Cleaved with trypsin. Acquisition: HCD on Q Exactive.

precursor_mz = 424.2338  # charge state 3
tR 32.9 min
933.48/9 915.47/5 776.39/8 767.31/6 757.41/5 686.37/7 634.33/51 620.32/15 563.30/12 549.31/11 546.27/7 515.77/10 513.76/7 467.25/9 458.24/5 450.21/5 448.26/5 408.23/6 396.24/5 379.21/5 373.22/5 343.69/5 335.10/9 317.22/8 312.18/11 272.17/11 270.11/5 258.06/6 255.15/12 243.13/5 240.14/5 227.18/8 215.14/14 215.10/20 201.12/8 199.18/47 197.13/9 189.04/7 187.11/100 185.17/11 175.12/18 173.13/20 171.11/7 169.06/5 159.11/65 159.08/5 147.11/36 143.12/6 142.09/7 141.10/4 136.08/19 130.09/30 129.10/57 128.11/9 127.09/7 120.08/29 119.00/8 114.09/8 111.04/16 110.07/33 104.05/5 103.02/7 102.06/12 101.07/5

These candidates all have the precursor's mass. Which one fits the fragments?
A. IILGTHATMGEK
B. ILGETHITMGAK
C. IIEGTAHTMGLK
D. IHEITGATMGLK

C; IIEGTAHTMGLK.

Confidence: confident
Fragment annotation: 102.06 imm(E) | 104.05 imm(M) | 110.07 imm(H) | 129.10 y1-H2O+ | 130.09 y1-NH3+ | 147.11 y1+ | 159.11 y3++ | 199.18 a2+ | 227.18 b2+ | 317.22 y3+ | 343.69 y6++ | 379.21 y7++ | 448.26 y4+ | 458.24 y9++ | 513.76 y10-H2O++ | 549.31 y5+ | 686.37 y6+ | 757.41 y7+ | 915.47 y9+